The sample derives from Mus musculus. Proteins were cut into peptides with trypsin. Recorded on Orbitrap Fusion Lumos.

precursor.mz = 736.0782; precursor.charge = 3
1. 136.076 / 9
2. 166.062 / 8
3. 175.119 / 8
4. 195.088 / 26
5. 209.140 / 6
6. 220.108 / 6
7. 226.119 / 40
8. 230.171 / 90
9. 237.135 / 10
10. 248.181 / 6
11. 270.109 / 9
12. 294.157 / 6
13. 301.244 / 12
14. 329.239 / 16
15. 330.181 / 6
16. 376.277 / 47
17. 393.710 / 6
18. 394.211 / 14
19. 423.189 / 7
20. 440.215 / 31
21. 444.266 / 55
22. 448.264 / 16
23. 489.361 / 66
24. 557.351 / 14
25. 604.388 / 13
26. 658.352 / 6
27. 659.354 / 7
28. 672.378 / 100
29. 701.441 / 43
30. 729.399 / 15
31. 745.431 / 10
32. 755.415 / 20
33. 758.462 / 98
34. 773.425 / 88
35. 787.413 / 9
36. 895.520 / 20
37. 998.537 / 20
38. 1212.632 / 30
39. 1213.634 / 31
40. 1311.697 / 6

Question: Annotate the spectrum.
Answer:
* 376.277 = y1+ +K[+229.1629]
* 489.361 = y2+ +L
* 604.388 = y3+ +D
* 701.441 = y4+ +P
* 758.462 = y5+ +G
* 895.520 = y6+ +H
* 448.264 = y6++
* 329.239 = b1+ +[+229.1629]-V
* 444.266 = b2+ +D
* 557.351 = b3+ +I
* 672.378 = b4+ +D
* 773.425 = b5+ +T
* 998.537 = b7+ +PQ
* 1212.632 = b9+ +VD
* 1311.697 = b10+ +V
* 755.415 = b5-H2O+
* 301.244 = a1+
* 745.431 = a5+
* 195.088 = internal-HG
* 209.140 = internal-VH-CO
* 226.119 = internal-PQ
* 237.135 = internal-VH
* 270.109 = internal-GPD
* 294.157 = internal-VHG
* 440.215 = internal-PQVD
* 230.171 = intact tag
* 1213.634 = b9+ M+1

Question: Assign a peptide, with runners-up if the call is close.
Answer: [+229.1629]-VDIDTPQVDVHGPDLK[+229.1629]
Estimated probability: 99%
Runners-up: none

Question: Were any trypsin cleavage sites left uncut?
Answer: Missed cleavages: none.